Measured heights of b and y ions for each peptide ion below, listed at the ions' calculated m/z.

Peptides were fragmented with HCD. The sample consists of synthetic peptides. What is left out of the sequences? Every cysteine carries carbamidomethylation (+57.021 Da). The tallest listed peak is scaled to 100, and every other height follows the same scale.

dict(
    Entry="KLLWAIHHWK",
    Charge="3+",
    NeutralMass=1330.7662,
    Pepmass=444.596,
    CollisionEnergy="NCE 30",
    mz=[147.113, 235.629, 242.186, 304.159, 333.192, 355.270, 360.701, 470.251, 489.259, 541.350, 545.801, 593.338, 602.343, 607.310, 612.387, 720.394, 725.471, 791.431, 862.530, 977.510],
    intensity=[71, 5, 12, 36, 50, 7, 21, 86, 95, 5, 100, 17, 64, 88, 29, 45, 14, 90, 17, 57],
    ann=["y1+", "y3++", "b2+", "y4++", "y2+", "b3+", "y5++", "y3+", "y7++", "b4+", "y8++", "b9++", "y9++", "y4+", "b5+", "y5+", "b6+", "y6+", "b7+", "y7+"]
)

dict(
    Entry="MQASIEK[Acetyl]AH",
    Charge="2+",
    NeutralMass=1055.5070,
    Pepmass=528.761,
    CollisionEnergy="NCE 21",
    mz=[156.077, 227.114, 260.106, 331.143, 397.219, 418.175, 463.241, 526.262, 531.260, 639.346, 726.378, 797.415, 830.408, 925.474],
    intensity=[3, 1, 70, 23, 5, 5, 14, 16, 2, 10, 32, 100, 13, 5],
    ann=["y1+", "y2+", "b2+", "b3+", "y3+", "b4+", "y8++", "y4+", "b5+", "y5+", "y6+", "y7+", "b7+", "y8+"]
)

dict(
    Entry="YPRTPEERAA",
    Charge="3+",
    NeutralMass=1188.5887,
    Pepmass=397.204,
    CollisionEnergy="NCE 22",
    mz=[336.669, 372.687, 446.236, 465.244, 513.770, 575.278],
    intensity=[2, 1, 4, 8, 100, 2],
    ann=["y6++", "b6++", "y4+", "y8++", "y9++", "y5+"]
)

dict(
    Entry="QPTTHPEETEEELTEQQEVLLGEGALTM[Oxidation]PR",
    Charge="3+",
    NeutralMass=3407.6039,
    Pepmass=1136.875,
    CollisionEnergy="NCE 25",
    mz=[175.119, 272.172, 419.207, 520.255, 633.339, 704.376, 704.797, 761.397, 829.433, 876.384, 890.440, 940.413, 944.478, 947.461, 1004.443, 1060.546, 1068.964, 1118.498, 1150.501, 1173.630, 1175.040, 1231.582, 1260.093, 1272.698, 1324.614, 1353.125, 1388.643, 1401.741, 1408.586, 1445.185, 1495.709, 1521.670, 1529.799, 1569.227, 1622.718, 1751.761],
    intensity=[3, 22, 15, 16, 13, 11, 3, 32, 3, 4, 16, 8, 1, 100, 6, 32, 20, 35, 1, 29, 29, 15, 4, 11, 8, 4, 5, 8, 1, 4, 3, 3, 4, 1, 1, 4],
    ann=["y1+", "y2+", "y3+", "y4+", "y5+", "y6+", "b12++", "y7+", "y15++", "b15++", "y8+", "b16++", "y17++", "y9+", "b17++", "y10+", "b18++", "b19++", "b10+", "y11+", "b20++", "b21++", "b22++", "y12+", "b23++", "b24++", "b25++", "y13+", "b12+", "b26++", "b27++", "b13+", "y14+", "b28++", "b14+", "b15+"]
)

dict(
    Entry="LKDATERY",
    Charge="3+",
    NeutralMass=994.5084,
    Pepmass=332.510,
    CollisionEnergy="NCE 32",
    mz=[179.110, 182.081, 242.186, 338.182, 357.213, 428.250, 441.719, 467.225, 568.273, 639.310, 754.337],
    intensity=[2, 12, 7, 57, 12, 2, 7, 100, 33, 36, 59],
    ann=["b3++", "y1+", "b2+", "y2+", "b3+", "b4+", "y7++", "y3+", "y4+", "y5+", "y6+"]
)

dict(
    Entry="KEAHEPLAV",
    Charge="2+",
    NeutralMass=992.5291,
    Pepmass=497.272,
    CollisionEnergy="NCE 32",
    mz=[118.086, 189.123, 233.624, 258.145, 298.145, 302.207, 329.182, 346.672, 399.260, 403.214, 438.732, 466.241, 528.303, 595.283, 665.362, 692.336, 736.399, 805.420, 865.441, 876.457],
    intensity=[43, 61, 1, 2, 25, 4, 4, 97, 22, 100, 70, 25, 2, 92, 3, 14, 4, 55, 3, 41],
    ann=["y1+", "y2+", "b4++", "b2+", "b5++", "y3+", "b3+", "b6++", "y4+", "b7++", "b8++", "b4+", "y5+", "b5+", "y6+", "b6+", "y7+", "b7+", "y8+", "b8+"]
)

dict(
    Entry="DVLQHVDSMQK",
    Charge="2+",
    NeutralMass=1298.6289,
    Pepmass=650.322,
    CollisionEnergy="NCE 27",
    mz=[147.113, 215.103, 275.171, 328.187, 422.703, 486.732, 493.244, 543.274, 592.808, 593.304, 608.271, 692.373, 707.339, 807.400, 844.398, 894.432, 972.457, 1025.472, 1085.541, 1153.531],
    intensity=[30, 50, 10, 30, 20, 20, 40, 90, 30, 40, 40, 20, 40, 30, 100, 20, 30, 10, 20, 20],
    ann=["y1+", "b2+", "y2+", "b3+", "y7++", "y8++", "y4+", "y9++", "y10++", "b5+", "y5+", "b6+", "y6+", "b7+", "y7+", "b8+", "y8+", "b9+", "y9+", "b10+"]
)

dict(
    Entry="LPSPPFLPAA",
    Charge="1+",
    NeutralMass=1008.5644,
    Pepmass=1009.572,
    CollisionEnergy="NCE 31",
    mz=[211.144, 258.145, 298.176, 371.229, 395.229, 615.350, 639.350, 712.403, 752.434, 799.435, 849.487, 896.488, 920.524],
    intensity=[8, 20, 3, 5, 8, 3, 46, 100, 54, 3, 3, 3, 3],
    ann=["b2+", "y3+", "b3+", "y4+", "b4+", "y6+", "b6+", "y7+", "b7+", "y8+", "b8+", "y9+", "b9+"]
)

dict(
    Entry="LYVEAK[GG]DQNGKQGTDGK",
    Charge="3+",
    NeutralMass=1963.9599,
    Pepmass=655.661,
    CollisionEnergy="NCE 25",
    mz=[204.134, 277.155, 376.223, 452.728, 477.230, 505.266, 516.757, 574.271, 605.289, 695.339, 730.858, 790.405, 795.379, 818.441, 844.914, 881.424, 904.448, 926.445, 933.468, 1032.507, 1147.534],
    intensity=[6, 31, 5, 1, 2, 2, 2, 4, 2, 11, 25, 1, 48, 1, 100, 4, 1, 19, 1, 1, 1],
    ann=["y2+", "b2+", "b3+", "y9++", "y5+", "b4+", "y10++", "y11++", "y6+", "y12++", "y13++", "y8+", "y14++", "b6+", "y15++", "b15++", "y9+", "y16++", "b7+", "y10+", "y11+"]
)

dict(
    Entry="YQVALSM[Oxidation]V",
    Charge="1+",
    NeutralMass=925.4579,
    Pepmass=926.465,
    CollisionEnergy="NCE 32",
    mz=[265.122, 292.129, 352.154, 391.198, 462.235, 465.238, 536.275, 575.319],
    intensity=[25, 100, 30, 57, 31, 11, 4, 8],
    ann=["y2+", "b2+", "y3+", "b3+", "b4+", "y4+", "y5+", "b5+"]
)

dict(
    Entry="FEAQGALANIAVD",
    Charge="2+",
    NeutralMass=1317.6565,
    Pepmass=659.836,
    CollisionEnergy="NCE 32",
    mz=[134.045, 233.113, 277.118, 304.150, 348.155, 476.214, 533.235, 604.273, 717.357, 788.394, 902.437, 1015.521, 1086.558],
    intensity=[12, 74, 37, 6, 13, 12, 6, 27, 36, 34, 100, 24, 11],
    ann=["y1+", "y2+", "b2+", "y3+", "b3+", "b4+", "b5+", "b6+", "b7+", "b8+", "b9+", "b10+", "b11+"]
)